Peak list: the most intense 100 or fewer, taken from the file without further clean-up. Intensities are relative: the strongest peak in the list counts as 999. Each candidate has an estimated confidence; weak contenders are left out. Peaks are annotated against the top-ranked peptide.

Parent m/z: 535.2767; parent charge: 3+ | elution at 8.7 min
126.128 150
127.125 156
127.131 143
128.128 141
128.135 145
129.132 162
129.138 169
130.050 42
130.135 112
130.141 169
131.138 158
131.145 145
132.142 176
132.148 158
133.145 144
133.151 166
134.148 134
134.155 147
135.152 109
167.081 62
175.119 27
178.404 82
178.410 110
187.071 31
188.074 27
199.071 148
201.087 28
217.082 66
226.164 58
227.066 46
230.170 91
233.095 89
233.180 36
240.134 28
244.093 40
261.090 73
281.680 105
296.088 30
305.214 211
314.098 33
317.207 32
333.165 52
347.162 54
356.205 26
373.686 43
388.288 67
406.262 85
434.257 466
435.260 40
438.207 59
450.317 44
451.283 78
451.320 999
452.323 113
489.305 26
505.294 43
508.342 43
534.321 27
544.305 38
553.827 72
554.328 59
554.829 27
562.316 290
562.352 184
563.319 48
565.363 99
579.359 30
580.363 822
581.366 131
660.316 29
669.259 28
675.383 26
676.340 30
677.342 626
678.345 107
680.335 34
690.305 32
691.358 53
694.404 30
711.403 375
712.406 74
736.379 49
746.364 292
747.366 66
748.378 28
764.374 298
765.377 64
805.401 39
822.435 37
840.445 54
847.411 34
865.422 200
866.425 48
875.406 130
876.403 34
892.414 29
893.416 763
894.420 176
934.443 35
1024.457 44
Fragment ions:
451.320,y1
580.363,y2
893.416,b5
677.342,b3
434.257,b1
711.403,y3
764.374,b4
746.364,b4-H2O
562.316,b2
305.214,intact tag
865.422,a5
562.352,y2-H2O
132.142,tag reporter
894.420,b5+i
129.138,tag reporter
130.141,tag reporter
133.151,tag reporter
129.132,tag reporter
131.138,tag reporter
132.148,tag reporter
127.125,tag reporter
126.128,tag reporter
199.071,SE-H2O internal
134.155,tag reporter
131.145,tag reporter
128.135,tag reporter
133.145,tag reporter
127.131,tag reporter
128.128,tag reporter
134.148,tag reporter
581.366,y2+i
875.406,b5-H2O
452.323,y1+i
130.135,tag reporter
135.152,tag reporter
678.345,b3+i
281.680,y2-H2O^2
233.095,EM-CO internal
406.262,a1
712.406,y3+i
261.090,EM internal
747.366,b4-H2O+i
217.082,SE internal
765.377,b4+i
226.164,y1^2
840.445,y4
736.379,a4
563.319,b2+i
866.425,a5+i
1024.457,b6
435.260,b1+i
244.093,QD internal
544.305,b2-H2O
822.435,y4-H2O
876.403,b5-H2O+i
660.316,b3-NH3
356.205,y3^2
Peptide candidates:
* (tmtpro)-EQDSEMEK(tmtpro): 0.99
Modified residues: a TMTpro tag on the N-terminus and a TMTpro tag on K8
Formula: C54[13C]14H112N12[15N]4O25S
Precursor mass error: +1.6 ppm
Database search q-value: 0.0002
Protein match: Nuclear autoantigenic sperm protein (NASP, P49321)
Neutral mass: 1602.808 Da
Stretches of unproven order: none

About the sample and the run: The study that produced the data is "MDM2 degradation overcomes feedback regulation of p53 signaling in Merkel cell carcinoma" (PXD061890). Biological source: Homo sapiens. Proteins were proteolysed with trypsin. Instrument: Orbitrap Fusion Lumos, HCD.